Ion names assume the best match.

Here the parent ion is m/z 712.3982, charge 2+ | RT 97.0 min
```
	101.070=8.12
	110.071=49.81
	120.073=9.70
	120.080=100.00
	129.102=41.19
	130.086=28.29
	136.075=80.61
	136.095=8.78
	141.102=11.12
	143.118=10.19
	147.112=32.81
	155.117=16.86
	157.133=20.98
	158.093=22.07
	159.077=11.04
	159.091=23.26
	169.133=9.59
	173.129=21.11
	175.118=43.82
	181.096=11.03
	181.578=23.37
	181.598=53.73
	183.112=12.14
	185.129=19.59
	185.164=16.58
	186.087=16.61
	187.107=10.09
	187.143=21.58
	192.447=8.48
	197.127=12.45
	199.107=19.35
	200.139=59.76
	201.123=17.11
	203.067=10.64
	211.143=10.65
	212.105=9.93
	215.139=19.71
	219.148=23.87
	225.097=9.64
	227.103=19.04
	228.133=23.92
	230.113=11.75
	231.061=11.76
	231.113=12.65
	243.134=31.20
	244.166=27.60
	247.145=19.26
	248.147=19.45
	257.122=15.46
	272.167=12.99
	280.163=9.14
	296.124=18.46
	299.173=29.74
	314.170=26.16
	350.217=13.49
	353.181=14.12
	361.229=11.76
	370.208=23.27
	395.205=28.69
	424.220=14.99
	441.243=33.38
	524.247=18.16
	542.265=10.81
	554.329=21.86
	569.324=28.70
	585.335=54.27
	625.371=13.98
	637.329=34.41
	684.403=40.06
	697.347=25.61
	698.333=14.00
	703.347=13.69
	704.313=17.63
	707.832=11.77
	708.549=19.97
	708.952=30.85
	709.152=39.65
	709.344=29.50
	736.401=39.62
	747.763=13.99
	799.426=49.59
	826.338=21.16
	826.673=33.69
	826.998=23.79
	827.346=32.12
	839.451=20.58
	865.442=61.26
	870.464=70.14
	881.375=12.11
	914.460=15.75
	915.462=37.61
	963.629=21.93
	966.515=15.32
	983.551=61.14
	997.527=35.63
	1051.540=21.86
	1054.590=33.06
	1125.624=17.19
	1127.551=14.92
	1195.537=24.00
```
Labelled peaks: 157.133 a2; 158.093 y1-NH3; 175.118 y1; 185.129 b2; 257.122 int(NAA); 299.173 b3; 314.170 int(ELA); 353.181 b4-NH3; 370.208 b4; 424.220 b5-NH3; 441.243 b5; 554.329 b6; 585.335 y5; 625.371 b7; 684.403 y6; 799.426 y7; 839.451 b9; 870.464 y8; 966.515 y9-NH3; 983.551 y9; 1054.590 y10; 1125.624 y11
What it could be:
1) ALNAALADVPELAR: 0.99
Chemical formula: C62H106N18O20
Calculated mass: 1422.7831 Da
Bond coverage: 9 of 13
Species: Homo sapiens

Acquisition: The sample analysed here came from Homo sapiens. Conditions of this sample: material: sural nerve tissue, fresh frozen; extract: RIPA buffer then 8 M urea, Bullet Blender; dose: 10000 µg tissue. Protein digestion was performed with trypsin. Fragment spectra were generated by HCD and measured on Orbitrap Eclipse.